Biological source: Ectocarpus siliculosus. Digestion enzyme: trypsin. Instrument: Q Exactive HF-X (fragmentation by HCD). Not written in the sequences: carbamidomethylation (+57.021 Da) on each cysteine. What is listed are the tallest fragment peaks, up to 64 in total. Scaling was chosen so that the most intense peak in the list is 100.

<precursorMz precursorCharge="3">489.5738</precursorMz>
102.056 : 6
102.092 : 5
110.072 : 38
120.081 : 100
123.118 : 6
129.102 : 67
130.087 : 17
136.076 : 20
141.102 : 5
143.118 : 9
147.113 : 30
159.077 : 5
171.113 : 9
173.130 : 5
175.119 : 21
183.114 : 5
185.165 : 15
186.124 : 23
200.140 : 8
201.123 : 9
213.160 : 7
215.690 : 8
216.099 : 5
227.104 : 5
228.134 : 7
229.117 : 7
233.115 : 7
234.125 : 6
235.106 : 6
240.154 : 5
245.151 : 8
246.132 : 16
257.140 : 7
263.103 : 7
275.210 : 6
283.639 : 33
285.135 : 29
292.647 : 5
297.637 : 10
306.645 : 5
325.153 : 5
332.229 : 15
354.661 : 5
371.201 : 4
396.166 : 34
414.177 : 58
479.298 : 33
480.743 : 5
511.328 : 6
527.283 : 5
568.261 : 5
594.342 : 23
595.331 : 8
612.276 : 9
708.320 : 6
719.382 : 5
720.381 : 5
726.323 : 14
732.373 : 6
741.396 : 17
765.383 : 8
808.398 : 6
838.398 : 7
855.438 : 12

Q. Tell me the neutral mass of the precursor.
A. A neutral mass of 1465.700 Da follows from (m/z − 1.00728) × 3.

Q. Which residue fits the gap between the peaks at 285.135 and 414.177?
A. Gap of 129.042 observed, consistent with residue mass 129.043 for glutamate (E).

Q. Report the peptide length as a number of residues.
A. The peptide is 12 residues long.

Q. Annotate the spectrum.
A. 120.081: imm(F) | 129.102: y(1)-H2O | 414.177: b(3) | 110.072: imm(H) | 396.166: b(3)-H2O | 479.298: y(4) | 147.113: y(1) | 285.135: b(2) | 186.124: int. GK | 130.087: y(1)-NH3 | 741.396: y(6) | 332.229: y(3) | 726.323: b(6) | 855.438: y(7) | 297.637: b(5)-H2O++ | 612.276: b(5) | 257.140: a(2) | 263.103: int. FD | 235.106: int. FD-CO | 275.210: y(2) | 102.056: imm(E) | 708.320: b(6)-H2O | 354.661: b(6)-H2O++ | 306.645: b(5)++ | 227.104: int. EP | 216.099: int. TN | 240.154: y(4)++ | 371.201: y(6)++

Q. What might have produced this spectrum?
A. HFEPTNFDFGKK
Chance of being right: 99%

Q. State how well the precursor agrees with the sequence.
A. The calculated value is m/z 489.5736, and the resulting error is +0.4 ppm.